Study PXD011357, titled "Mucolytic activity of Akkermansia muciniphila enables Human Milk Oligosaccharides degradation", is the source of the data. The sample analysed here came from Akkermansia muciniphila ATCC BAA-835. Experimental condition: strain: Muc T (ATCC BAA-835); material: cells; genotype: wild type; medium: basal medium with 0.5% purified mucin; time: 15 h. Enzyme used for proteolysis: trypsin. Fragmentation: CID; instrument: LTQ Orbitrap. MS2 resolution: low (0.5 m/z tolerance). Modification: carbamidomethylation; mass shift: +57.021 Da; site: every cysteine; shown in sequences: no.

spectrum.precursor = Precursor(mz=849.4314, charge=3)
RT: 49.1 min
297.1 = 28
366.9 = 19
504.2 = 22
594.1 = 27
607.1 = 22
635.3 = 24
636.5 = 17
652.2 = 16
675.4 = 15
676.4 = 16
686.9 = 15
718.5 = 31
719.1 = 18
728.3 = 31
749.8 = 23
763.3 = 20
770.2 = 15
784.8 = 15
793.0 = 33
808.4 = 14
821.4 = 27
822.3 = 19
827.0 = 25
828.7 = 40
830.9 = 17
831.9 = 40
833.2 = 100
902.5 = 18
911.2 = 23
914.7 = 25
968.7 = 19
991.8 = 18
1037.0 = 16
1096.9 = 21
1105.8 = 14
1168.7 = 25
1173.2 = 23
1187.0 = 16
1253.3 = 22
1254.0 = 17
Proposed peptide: ELNNEKVDILEWTEDPVTFVR
Assignment confidence: 0.90
Monoisotopic mass: 2545.2700 Da
Precursor error: +0.9 ppm
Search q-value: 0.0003
Protein: Transcription termination/antitermination protein NusA (nusA, B2UQQ4)
Position in protein: 269-289
Order not fixed by the main ion series: E1-K6, V7-T13, P16-V20
Interpreted peaks: y4-H2O (504.2), y6 (718.5), b6 (728.3), b13++ (793.0), y7 (833.2), b15++ (914.7), b20++ (1187.0)